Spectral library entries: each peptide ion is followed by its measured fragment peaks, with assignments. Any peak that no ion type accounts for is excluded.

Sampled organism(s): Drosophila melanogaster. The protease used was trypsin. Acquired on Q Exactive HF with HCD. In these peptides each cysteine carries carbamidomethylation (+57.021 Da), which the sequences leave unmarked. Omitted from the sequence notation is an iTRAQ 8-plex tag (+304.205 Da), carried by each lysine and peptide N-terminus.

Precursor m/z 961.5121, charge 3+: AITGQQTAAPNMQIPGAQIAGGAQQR
[101.071, 1471] (Q immonium);
[155.080, 1492] (internal PG);
[175.118, 671] (y1);
[184.108, 1505] (internal PN-CO);
[212.102, 7817] (internal PN);
[226.118, 838] (internal PGA);
[260.104, 498] (internal MQ);
[305.209, 487] (intact tag);
[343.142, 2386] (internal PNM);
[348.249, 2744] (a1);
[354.174, 2464] (internal AAPN);
[376.245, 3928] (b1);
[489.329, 1695] (b2);
[590.379, 740] (b3);
[599.299, 475] (y6-NH3);
[616.311, 1654] (y6);
[687.353, 2497] (y7);
[775.451, 1244] (b5);
[800.426, 1363] (y8);
[903.511, 1349] (b6);
[1004.555, 655] (b7);
[1075.599, 2231] (b8);
[1146.632, 3103] (b9);
[1153.606, 9999] (y12)
Chance of being right: 99%

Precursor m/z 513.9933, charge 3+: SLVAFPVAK
[305.205, 1214] (intact tag);
[392.236, 4749] (b1);
[451.311, 7953] (y1);
[477.324, 3374] (a2);
[505.321, 8872] (b2);
[522.349, 9999] (y2);
[576.397, 1447] (a3);
[604.385, 8016] (b3);
[675.425, 9425] (b4);
[718.461, 1247] (y4);
[822.490, 1362] (b5)
Chance of being right: 99%

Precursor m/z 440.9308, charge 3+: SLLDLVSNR
[158.092, 2183] (y1-NH3);
[175.119, 7047] (y1);
[272.135, 2340] (y2-NH3);
[359.166, 2445] (y3-NH3);
[376.193, 8670] (y3);
[392.242, 9999] (b1);
[475.262, 5769] (y4);
[487.314, 2070] (b2-H2O);
[505.324, 7648] (b2);
[588.346, 3083] (y5);
[703.373, 5054] (y6);
[733.439, 4389] (b4)
Chance of being right: 99%

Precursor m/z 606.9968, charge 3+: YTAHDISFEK
[110.071, 9999] (H immonium);
[253.093, 1727] (internal HD);
[305.208, 931] (intact tag);
[324.127, 236] (internal AHD);
[389.211, 327] (b4++);
[446.724, 1770] (b5++);
[451.315, 2174] (y1);
[468.272, 1123] (b1);
[551.308, 831] (b2-H2O);
[569.318, 338] (b2);
[580.360, 729] (y2);
[612.367, 309] (a3);
[622.345, 592] (b3-H2O);
[640.354, 2057] (b3);
[727.421, 273] (y3);
[814.458, 682] (y4)
Chance of being right: 99%

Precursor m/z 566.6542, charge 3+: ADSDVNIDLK
[305.207, 2925] (intact tag);
[376.243, 4563] (b1);
[451.310, 9999] (y1);
[491.267, 2751] (b2);
[564.393, 2806] (y2);
[679.417, 3020] (y3);
[693.325, 9534] (b4);
[792.386, 1673] (b5);
[906.433, 2767] (b6)
Chance of being right: 99%